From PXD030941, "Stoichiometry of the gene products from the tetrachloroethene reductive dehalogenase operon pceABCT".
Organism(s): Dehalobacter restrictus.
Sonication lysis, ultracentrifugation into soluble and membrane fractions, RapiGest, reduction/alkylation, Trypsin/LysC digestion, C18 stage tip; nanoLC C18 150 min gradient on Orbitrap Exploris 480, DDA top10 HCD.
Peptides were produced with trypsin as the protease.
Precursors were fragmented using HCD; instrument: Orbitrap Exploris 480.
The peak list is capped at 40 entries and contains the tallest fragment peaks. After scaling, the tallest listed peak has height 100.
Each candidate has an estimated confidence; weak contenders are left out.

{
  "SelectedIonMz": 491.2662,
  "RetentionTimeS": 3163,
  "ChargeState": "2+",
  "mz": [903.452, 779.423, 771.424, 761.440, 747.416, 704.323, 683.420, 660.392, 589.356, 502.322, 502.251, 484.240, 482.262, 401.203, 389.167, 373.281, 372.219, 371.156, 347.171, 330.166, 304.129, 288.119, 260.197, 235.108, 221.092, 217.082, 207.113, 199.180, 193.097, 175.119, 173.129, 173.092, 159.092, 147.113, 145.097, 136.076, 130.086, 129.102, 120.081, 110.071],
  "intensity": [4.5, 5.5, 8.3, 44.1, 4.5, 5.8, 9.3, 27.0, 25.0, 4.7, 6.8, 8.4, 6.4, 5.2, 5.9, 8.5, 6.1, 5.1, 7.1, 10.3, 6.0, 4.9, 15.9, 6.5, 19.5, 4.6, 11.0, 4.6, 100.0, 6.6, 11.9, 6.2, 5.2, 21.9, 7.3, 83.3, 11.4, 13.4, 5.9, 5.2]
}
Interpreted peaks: y1-H2O at 129.10 | y1-NH3 at 130.09 | imm Y at 136.08 | int(TA-CO) at 145.10 | y1 at 147.11 | int(TA) at 173.09 | a2 at 193.10 | int(SE) at 217.08 | b2 at 221.09 | y2 at 260.20 | int(ASE) at 288.12 | b3-H2O at 304.13 | int(SEL) at 330.17 | y7-H2O++ at 372.22 | y3 at 373.28 | int(TASE) at 389.17 | int(ASEL) at 401.20 | parent-H2O++ at 482.26 | y4 at 502.32 | y5 at 589.36 | y6 at 660.39 | b7-H2O at 704.32 | y7 at 761.44
Candidate peptides:
#1 GYTASELLK (99%)
Modifications: none | Molecular formula: C44H72N10O15 | Precursor error: -0.0 ppm | Share of listed intensity explained: 79% | Bond coverage: 7 of 8 | From protein: AMP-binding protein (GQ588_08045, A0A857DJP8) | Species: Dehalobacter restrictus | Neutral mass: 980.518 Da | Residues whose order the peaks leave open: G1-Y2